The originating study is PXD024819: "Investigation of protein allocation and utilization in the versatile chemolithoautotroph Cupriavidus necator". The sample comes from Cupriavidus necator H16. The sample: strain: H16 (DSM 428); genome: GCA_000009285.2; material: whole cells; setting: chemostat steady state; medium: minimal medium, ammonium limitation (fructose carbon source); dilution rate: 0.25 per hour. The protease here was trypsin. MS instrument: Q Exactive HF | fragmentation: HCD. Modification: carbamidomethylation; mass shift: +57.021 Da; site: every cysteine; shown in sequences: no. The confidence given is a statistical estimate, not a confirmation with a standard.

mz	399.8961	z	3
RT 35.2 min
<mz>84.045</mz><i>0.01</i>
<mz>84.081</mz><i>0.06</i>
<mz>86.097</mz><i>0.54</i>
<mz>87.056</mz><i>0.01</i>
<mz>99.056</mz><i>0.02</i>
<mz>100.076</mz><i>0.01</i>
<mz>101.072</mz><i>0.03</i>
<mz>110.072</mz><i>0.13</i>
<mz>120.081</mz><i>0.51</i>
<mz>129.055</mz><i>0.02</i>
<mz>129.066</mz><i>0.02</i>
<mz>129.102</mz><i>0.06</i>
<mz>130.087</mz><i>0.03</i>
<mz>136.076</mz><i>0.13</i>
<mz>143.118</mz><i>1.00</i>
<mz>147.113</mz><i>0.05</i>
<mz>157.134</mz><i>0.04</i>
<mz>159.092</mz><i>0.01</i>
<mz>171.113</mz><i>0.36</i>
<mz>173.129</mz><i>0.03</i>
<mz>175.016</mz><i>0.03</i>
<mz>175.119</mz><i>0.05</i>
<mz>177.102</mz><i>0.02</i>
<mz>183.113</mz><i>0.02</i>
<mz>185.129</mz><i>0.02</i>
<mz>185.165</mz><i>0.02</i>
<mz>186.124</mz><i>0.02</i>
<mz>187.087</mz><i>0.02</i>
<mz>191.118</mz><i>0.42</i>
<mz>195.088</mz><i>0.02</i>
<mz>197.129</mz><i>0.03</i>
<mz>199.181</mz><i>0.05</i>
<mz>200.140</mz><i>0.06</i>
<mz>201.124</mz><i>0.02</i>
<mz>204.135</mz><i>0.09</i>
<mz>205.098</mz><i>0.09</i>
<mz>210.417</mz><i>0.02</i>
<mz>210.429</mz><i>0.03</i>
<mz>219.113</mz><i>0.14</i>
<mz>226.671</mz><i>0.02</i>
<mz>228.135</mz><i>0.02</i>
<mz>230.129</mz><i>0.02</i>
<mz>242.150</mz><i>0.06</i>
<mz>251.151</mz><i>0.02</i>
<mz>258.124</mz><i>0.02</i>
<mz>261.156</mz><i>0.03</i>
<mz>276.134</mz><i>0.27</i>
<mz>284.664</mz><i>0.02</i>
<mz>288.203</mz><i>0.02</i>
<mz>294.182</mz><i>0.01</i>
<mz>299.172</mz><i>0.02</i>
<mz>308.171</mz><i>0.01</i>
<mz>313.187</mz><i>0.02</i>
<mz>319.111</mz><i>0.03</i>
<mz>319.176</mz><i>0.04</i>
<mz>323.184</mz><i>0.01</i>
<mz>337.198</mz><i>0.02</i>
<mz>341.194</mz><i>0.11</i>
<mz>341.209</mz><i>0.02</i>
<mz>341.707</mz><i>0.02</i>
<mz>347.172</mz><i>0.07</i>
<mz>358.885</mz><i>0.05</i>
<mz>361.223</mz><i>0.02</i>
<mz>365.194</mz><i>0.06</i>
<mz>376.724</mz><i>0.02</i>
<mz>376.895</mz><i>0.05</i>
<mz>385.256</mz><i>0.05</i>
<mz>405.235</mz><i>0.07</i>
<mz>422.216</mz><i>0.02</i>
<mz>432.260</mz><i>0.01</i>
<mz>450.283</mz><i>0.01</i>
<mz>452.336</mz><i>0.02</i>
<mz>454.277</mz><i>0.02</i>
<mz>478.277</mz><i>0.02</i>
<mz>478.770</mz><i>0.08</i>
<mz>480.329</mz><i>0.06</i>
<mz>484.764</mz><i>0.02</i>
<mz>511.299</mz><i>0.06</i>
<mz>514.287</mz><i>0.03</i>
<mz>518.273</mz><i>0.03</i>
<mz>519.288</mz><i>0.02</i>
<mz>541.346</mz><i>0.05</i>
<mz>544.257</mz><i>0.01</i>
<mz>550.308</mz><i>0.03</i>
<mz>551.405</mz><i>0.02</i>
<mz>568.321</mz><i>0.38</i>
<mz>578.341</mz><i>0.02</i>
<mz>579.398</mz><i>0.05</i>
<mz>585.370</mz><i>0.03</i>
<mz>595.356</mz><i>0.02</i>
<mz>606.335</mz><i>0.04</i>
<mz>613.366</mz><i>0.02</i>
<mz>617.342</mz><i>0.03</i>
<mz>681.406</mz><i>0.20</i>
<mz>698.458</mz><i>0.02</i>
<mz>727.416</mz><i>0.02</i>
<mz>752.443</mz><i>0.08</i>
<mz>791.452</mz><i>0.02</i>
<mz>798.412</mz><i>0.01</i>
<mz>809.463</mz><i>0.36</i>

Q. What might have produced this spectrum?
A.
* AVAFGALGGLHGK | 0.99

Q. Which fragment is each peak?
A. 84.081 is immonium K-NH3, 86.097 is immonium L/I, 101.072 is internal GA-CO, 110.072 is immonium H, 120.081 is immonium F, 129.066 is internal GA, 129.102 is y1-H2O, 130.087 is y1-NH3, 143.118 is a2, 147.113 is y1, 157.134 is internal AL-CO, 171.113 is b2, 177.102 is internal FG-CO, 185.129 is internal AL, 186.124 is y2-H2O, 191.118 is internal AF-CO, 195.088 is internal HG, 204.135 is y2, 205.098 is internal FG, 219.113 is internal AF, 228.135 is internal LGG, 242.150 is b3, 251.151 is internal LH, 276.134 is internal AFG, 284.664 is y6^2, 299.172 is internal GALG, 308.171 is internal GLH, 323.184 is y3-H2O, 341.194 is y3, 341.209 is y7^2, 347.172 is internal AFGA, 365.194 is internal GGLH, 376.724 is y8^2, 405.235 is y9^2, 454.277 is y4, 478.770 is y10^2, 511.299 is y5, 514.287 is y11^2, 568.321 is y6, 681.406 is y7, 752.443 is y8, 809.463 is y9

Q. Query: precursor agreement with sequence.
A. Compared with the calculated m/z (399.8961), the error amounts to -0.1 ppm.

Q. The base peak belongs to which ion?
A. m/z 143.118: a2, the first 2 residues (AV), charge 1+, minus CO.